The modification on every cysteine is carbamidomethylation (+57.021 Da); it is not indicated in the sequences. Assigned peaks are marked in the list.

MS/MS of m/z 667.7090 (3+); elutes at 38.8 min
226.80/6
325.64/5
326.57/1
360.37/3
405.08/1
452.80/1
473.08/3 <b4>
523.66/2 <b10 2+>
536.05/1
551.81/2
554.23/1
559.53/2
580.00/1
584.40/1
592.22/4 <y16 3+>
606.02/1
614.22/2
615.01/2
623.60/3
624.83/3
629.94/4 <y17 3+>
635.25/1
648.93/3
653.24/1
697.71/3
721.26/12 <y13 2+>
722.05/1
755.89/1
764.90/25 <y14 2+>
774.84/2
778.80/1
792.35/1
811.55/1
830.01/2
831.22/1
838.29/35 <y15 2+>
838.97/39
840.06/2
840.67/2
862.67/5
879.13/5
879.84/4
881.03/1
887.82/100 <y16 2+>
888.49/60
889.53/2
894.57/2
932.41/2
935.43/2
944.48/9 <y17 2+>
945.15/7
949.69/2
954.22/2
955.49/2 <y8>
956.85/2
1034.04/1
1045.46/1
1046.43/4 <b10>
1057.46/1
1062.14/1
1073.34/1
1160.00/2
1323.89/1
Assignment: ILVFSDVGQSELEPIRAK
Reliability: high, 99%
Close rivals: none
Modified residues: none | Formula: C90H149N23O28 | Intensity explained: 50% | Bond coverage: 6 of 17 | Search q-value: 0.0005 | Source protein: Cof subfamily protein (Haloacid dehalogenase superfamily)/HAD superfamily hydrolase (TIGR01484 family) (C8U37_12317, A0A2T5IBP5) | Species: Trichococcus patagoniensis

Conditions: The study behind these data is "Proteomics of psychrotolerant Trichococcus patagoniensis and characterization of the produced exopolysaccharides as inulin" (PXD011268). The material is from Trichococcus patagoniensis. Digestion: trypsin. The spectra come from LTQ Orbitrap, and fragmentation was by CID. Fragment tolerance: 0.5 m/z.